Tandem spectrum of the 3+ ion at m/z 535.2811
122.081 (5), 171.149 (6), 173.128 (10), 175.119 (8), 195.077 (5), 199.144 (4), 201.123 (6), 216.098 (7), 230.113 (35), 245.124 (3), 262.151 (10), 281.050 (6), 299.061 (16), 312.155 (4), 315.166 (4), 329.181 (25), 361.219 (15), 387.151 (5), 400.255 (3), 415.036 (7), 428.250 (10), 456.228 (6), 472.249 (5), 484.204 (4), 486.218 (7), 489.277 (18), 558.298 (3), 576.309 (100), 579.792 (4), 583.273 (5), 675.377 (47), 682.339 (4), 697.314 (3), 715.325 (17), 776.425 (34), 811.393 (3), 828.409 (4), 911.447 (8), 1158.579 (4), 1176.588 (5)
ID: TQVVGDDLTVSQVSR
P(correct): 0.99
Close rivals: none
Bond coverage: 11 of 14
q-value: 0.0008
Measured neutral mass: 1602.821 Da
Residues the ladder does not order: T1-Q2, G5-D7
Assigned peaks:
y1 175.12
y2 262.15
y3 361.22
y4 489.28
y5 576.31
y6 675.38
y7 776.43
y11 1176.59
b2 230.11
b3 329.18
b4 428.25
b7 715.33
b8 828.41
y2-17 245.12
y4-17 472.25
y5-18 558.30
y11-18 1158.58
y11-18^2 579.79
b3-17 312.16
b6-17 583.27
b7-18 697.31
b9-18 911.45
a4 400.26
internal-VV-28 171.15
internal-TV-28 173.13
internal-VV 199.14
internal-TV 201.12
internal-SQ 216.10
internal-VSQ 315.17
internal-VGDD 387.15

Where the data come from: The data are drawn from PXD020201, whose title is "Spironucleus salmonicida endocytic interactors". Material from Spironucleus salmonicida was analysed. Recorded for this sample: extract: native anti-HA co-immunoprecipitation eluate. The sample was digested using trypsin. What were the spectra measured on? Orbitrap Fusion Lumos.